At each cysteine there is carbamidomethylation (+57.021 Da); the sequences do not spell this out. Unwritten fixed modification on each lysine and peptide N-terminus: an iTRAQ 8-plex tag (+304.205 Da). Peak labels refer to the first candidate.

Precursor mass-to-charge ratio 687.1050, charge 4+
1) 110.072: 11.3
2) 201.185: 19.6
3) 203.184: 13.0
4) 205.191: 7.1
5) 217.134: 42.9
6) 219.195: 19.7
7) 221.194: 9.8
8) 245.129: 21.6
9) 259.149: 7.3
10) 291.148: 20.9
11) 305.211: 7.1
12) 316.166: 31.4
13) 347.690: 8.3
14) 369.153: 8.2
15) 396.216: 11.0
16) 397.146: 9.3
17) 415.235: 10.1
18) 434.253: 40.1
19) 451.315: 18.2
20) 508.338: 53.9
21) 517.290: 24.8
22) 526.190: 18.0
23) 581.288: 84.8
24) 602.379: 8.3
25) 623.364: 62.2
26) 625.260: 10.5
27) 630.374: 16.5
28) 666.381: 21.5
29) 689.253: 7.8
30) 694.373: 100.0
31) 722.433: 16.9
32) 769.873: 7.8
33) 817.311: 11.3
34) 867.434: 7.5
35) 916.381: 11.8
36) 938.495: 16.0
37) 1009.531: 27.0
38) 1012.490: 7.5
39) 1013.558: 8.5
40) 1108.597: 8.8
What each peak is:
451.315	y1 +K
508.338	y2 +G
623.364	y3 +N(+0.98)
722.433	y4 +V
1013.558	y6 +YQ
769.873	y11++
434.253	b1 +E
581.288	b2 +M(+15.99)
694.373	b3 +I
938.495	b5 +PF
1009.531	b6 +A
1108.597	b7 +V
1012.490	b15++
517.290	b2-CH4SO
630.374	b3-CH4SO
666.381	a3
217.134	int. PF-CO
245.129	int. PF
316.166	int. PFA
397.146	int. GSDH
415.235	int. PFAV
110.072	imm. H
305.211	intact tag
ID: EM(+15.99)IPFAVVGSDHEYQVN(+0.98)GK
Reliability: high
Mods: oxidation on M2 and deamidation on N17 | Formula: C108[13C]14H189N29[15N]2O38S | Calculated monoisotopic mass: 2744.3941 Da | Share of listed intensity explained: 76% | Cleavages seen: 12 of 18 | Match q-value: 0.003

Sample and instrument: Species sampled: Rattus rattus. Experimental condition: material: INS-1E insulinoma cells; strain: INS-1E. Cleaved with trypsin. The peptide ions were fragmented by HCD; the mass spectrometer was LTQ Orbitrap Velos.